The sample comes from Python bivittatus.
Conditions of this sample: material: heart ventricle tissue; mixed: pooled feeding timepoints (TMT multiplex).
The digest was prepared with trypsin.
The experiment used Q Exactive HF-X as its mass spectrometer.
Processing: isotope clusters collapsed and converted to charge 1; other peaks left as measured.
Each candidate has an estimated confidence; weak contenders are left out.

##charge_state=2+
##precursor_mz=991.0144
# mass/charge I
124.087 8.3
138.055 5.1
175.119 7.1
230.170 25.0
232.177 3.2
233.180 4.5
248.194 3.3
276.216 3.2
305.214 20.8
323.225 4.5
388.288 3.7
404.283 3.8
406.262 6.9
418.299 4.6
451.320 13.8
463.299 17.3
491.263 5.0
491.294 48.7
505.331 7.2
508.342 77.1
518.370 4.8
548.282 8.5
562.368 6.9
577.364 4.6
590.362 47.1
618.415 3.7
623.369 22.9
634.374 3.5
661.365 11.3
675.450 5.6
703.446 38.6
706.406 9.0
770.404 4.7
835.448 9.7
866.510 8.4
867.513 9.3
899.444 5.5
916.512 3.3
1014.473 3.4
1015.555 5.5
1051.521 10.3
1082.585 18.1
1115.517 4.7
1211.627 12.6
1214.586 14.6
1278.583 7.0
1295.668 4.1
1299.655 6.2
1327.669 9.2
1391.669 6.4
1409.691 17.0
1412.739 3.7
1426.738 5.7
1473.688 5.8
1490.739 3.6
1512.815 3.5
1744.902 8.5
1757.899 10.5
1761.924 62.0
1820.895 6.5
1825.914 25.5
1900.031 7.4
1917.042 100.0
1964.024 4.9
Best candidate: (+304.21)-WVIYTDEM(+15.99)N(+0.98)GK(+304.21)
Certainty: 0.99
Monoisotopic mass: 1980.0160 Da
Precursor error: -0.9 ppm
Intensity explained: 55%
Backbone bonds with an ion: 10 of 10
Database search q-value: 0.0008
Protein: NADH dehydrogenase [ubiquinone] 1 alpha subcomplex subunit 12 (NDUFA12, A0A9F5MPC8)
Location: 62-72
Precursor neutral mass: 1980.014 Da
Ion assignments: {"y2": 508.34, "b1": 491.29, "b2": 590.36, "b3": 703.45, "y3": 623.37, "whole tag": 305.21, "b6": 1082.59, "a1": 463.30, "b9-CH4SO": 1409.69, "y8-CH4SO": 1214.59, "y1": 451.32, "b7": 1211.63, "y7-CH4SO": 1051.52, "y5-CH4SO": 835.45, "b4 13C": 867.51, "y9-CH4SO": 1327.67, "y4-CH4SO": 706.41, "b4": 866.51, "y8": 1278.58, "a2": 562.37, "y9": 1391.67, "b9": 1473.69, "y10-CH4SO": 1426.74, "a3": 675.45, "y5": 899.44, "y7": 1115.52, "y4": 770.40, "y10": 1490.74, "y6": 1014.47}